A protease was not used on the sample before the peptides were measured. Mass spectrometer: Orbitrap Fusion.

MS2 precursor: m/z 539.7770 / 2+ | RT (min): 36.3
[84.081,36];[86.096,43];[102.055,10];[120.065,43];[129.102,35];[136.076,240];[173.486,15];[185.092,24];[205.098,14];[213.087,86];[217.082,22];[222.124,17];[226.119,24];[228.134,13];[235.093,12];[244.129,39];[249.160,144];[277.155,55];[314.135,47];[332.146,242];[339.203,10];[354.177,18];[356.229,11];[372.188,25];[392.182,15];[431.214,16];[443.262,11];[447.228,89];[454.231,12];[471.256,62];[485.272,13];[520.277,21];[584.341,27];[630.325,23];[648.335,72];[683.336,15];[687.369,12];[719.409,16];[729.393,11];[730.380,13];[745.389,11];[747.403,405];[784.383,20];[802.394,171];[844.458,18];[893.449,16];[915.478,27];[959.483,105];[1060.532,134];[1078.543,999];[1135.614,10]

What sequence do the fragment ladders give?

The 2+ precursor at m/z 539.7770 corresponds to a neutral mass of 1077.539 Da.

y ladder, starting at 19.018 for water plus a proton, read from the C-terminus:
y1 120.065: +101.047 = T
y2 235.093: +115.028 = D
y3 332.146: +97.053 = P
y4 431.214: +99.068 = V
y6 687.369: +256.155 = maybe K + Q; order not shown
y7 802.394: +115.025 = D
y8 915.478: +113.084 = L/I
Going from the last y ion to the whole peptide (MH+): 163.07 = Y

b series, N-terminal end first, starting from the mass of a proton (1.007):
b2 277.155: +276.148 = maybe L/I + Y; order not shown
b3 392.182: +115.027 = D
b4 520.277: +128.095 = K
b5 648.335: +128.058 = Q
b6 747.403: +99.068 = V
b7 844.458: +97.055 = P
b8 959.483: +115.025 = D
Interval from the last b ion to the full peptide (MH+ less H2O): 101.05 = T

YLDKQVPDT matches; calculated mass 1077.534 Da. Caveat: nothing in these steps tells L from I.

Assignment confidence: high
Ion assignments: y1 (120.065) | y2 (235.093) | y3 (332.146) | y4 (431.214) | y6 (687.369) | y7 (802.394) | y8 (915.478) | b2 (277.155) | b3 (392.182) | b4 (520.277) | b5 (648.335) | b6 (747.403) | b7 (844.458) | b8 (959.483) | y1-H2O (102.055) | y2-H2O (217.082) | y3-H2O (314.135) | y7-H2O (784.383) | b5-H2O (630.325) | b6-H2O (729.393) | b6-NH3 (730.380) | a2 (249.160) | a6 (719.409) | precursor (1078.543) | internal-PD-CO (185.092) | internal-PD (213.087) | internal-QV (228.134) | internal-DK (244.129) | internal-KQV (356.229) | internal-DKQ (372.188) | internal-DKQV (471.256) | internal-LDKQ (485.272) | immonium K-NH3 (84.081) | immonium L/I (86.096) | immonium Y (136.076)